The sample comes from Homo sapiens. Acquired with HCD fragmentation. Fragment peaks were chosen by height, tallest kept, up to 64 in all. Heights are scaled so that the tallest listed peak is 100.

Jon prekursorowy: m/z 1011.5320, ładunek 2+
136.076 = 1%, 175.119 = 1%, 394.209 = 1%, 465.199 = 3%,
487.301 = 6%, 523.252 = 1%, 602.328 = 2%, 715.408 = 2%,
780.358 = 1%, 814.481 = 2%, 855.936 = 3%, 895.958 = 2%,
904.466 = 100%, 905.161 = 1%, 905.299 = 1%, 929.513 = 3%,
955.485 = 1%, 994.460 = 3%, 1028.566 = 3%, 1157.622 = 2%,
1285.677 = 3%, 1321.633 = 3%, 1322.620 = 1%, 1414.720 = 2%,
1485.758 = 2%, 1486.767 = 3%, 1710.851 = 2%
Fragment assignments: 175.119 = y1, 394.209 = int PPQA, 487.301 = y4, 523.252 = int PPQAE, 602.328 = y5, 715.408 = y6, 814.481 = y7, 855.936 = y15++, 895.958 = y16-NH3++, 904.466 = y16++, 929.513 = y8, 1028.566 = y9, 1157.622 = y10, 1285.677 = y11, 1414.720 = y12, 1485.758 = y13, 1486.767 = y13 13C, 1710.851 = y15
Peptide: LTPPQAEQEVDVLDVNVR (very strong, 99%)
PTMs: none
Organism: Homo sapiens